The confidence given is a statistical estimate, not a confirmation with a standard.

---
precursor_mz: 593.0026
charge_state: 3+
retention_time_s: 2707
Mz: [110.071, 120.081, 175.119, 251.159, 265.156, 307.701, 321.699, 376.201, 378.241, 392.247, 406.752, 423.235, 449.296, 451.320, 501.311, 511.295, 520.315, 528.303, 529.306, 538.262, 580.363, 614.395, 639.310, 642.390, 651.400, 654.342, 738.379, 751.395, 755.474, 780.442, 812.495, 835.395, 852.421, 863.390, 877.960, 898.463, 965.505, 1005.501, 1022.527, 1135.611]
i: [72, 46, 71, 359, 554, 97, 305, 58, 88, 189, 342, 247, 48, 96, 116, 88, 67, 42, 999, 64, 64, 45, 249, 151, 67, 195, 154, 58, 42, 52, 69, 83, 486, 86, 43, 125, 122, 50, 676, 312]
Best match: [TMTpro]-SHLLGINVTDFTR, near certain
Modified residues: a TMTpro tag on the N-terminus; Calculated monoisotopic mass: 1775.9855 Da; Error: +0.3 ppm; Share of listed intensity explained: 80%; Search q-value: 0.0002; Protein match: Myosin-9 (Myh9, Q8VDD5); Protein's organism: Mus musculus; Peptide ends: one end was not made by the enzyme
Ion assignments: b2+ = 529.306 | y9+ = 1022.527 | b2++ = 265.156 | y7+ = 852.421 | b5++ = 406.752 | y10+ = 1135.611 | b3++ = 321.699 | y5+ = 639.310 | y3+ = 423.235 | b1+ = 392.247 | y6+ = 738.379 | b3+ = 642.390 | y8+ = 965.505 | a2+ = 501.311 | b4++ = 378.241 | b2-H2O+ = 511.295 | y7-NH3+ = 835.395 | immonium H = 110.071 | y1+ = 175.119 | b5+ = 812.495 | b7++ = 520.315 | y4+ = 538.262 | y9-NH3+ = 1005.501 | immonium F = 120.081 | a3+ = 614.395 | b4+ = 755.474

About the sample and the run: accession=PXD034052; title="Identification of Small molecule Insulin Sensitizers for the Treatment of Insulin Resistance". The sample under study is from Mus musculus. Conditions of this sample: multiplex: pooled TMTpro-16plex channels of mixed experimental conditions. Cleavage enzyme: trypsin. Spectra were acquired by HCD fragmentation; the instrument was Orbitrap Eclipse.